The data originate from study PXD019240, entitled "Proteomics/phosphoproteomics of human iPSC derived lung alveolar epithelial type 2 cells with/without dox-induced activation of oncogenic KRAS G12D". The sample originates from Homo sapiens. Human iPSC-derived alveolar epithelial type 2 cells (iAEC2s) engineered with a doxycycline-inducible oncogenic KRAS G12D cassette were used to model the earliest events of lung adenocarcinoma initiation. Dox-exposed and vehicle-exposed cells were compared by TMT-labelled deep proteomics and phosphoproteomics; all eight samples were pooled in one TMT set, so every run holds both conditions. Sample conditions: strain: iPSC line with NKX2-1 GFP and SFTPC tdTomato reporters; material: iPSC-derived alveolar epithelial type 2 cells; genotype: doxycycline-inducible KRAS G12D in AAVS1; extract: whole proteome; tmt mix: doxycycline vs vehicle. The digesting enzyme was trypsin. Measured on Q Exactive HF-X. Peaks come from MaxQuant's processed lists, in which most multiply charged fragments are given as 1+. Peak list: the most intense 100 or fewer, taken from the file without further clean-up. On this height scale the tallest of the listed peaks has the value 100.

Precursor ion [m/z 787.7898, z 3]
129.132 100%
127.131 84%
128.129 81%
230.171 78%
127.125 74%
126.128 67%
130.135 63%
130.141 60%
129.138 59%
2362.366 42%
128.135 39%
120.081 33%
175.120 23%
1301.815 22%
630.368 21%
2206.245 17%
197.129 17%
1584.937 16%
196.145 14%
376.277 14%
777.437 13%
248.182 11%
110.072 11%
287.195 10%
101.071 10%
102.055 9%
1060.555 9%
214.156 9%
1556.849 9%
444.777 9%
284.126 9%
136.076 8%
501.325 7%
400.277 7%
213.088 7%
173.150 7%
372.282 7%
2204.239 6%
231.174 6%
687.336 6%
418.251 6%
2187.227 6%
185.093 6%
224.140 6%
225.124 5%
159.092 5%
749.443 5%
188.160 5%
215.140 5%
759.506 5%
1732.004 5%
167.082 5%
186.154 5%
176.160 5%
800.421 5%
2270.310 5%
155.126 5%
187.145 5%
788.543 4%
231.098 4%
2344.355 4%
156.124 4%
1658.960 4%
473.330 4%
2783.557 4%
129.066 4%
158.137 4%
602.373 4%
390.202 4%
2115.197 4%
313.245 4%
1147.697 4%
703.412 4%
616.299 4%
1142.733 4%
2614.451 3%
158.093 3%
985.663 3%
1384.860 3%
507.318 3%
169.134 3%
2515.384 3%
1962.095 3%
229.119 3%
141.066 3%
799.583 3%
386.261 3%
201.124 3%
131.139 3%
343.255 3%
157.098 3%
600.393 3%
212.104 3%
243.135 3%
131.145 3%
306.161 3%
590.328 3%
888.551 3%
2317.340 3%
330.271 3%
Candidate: [+229.1629]-GLTEFPADLQK[+229.1629]LTSNLR
Certainty: very high, 99%
PTMs: a TMT 6/10/11-plex tag on the N-terminus and a TMT 6/10/11-plex tag on K11
Formula: C100[13C]8H179N25[15N]2O31
Theoretical neutral mass: 2360.3469 Da
Precursor error: +0.3 ppm
Share of listed intensity explained: 71%
Bonds covered: 9 of 16
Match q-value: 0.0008
Protein match: Leucine-rich repeat-containing protein 57 (LRRC57, Q8N9N7)
Protein positions: 25-41
Protein's organism: Homo sapiens
Order taken from the database: P6-D8, L9-K11, T13-L16
Annotation: 129.13 = reporter; 127.13 = reporter; 128.13 = reporter; 230.17 = intact tag; 127.13 = reporter; 126.13 = reporter; 130.14 = reporter; 130.14 = reporter; 129.14 = reporter; 128.14 = reporter; 120.08 = immonium F; 175.12 = y1; 1301.82 = y9; 630.37 = b4; 1584.94 = y12; 777.44 = b5; 287.20 = b1; 101.07 = immonium Q; 102.06 = immonium E; 1060.56 = b8; 284.13 = int PAD; 501.33 = b3; 400.28 = b2; 372.28 = a2; 231.17 = intact tag isotope; 749.44 = a5; 1732.00 = y13; 1658.96 = b11; 473.33 = a3; 602.37 = a4; 703.41 = y6; 158.09 = y1-NH3; 1962.10 = y15; 131.14 = reporter; 131.15 = reporter; 590.33 = y5